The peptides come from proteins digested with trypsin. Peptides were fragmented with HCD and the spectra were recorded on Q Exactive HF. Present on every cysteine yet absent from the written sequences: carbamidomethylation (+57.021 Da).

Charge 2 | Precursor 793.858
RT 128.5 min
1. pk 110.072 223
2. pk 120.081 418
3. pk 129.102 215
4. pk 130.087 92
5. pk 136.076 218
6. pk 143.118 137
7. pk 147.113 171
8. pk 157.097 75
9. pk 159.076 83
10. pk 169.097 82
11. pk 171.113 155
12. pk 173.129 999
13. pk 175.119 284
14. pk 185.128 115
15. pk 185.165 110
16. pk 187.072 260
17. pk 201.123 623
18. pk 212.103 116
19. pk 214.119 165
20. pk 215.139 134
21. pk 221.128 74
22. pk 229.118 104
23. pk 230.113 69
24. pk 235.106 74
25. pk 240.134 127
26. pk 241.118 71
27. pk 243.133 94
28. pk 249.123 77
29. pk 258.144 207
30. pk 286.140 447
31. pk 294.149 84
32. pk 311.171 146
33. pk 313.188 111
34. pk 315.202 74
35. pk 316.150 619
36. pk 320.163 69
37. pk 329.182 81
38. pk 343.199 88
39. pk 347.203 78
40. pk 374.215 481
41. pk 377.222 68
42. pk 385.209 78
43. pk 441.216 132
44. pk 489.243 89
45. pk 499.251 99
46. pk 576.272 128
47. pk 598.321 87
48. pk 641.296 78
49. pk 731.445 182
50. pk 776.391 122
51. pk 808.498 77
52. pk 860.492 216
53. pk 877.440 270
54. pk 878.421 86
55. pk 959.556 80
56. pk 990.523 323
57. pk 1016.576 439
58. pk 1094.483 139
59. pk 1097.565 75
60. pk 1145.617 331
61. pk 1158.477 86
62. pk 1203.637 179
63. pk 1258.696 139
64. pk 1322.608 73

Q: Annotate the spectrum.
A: {"147.113": "y1", "294.149": "y2", "441.216": "y3", "641.296": "y5", "1158.477": "y9", "201.123": "b2", "316.150": "b3", "129.102": "y1-H2O", "130.087": "y1-NH3", "1094.483": "y9-CH4SO", "173.129": "a2", "120.081": "imm F"}

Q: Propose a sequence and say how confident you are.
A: TVDISEWDAEFM[Oxidation]K
Estimated probability: 99%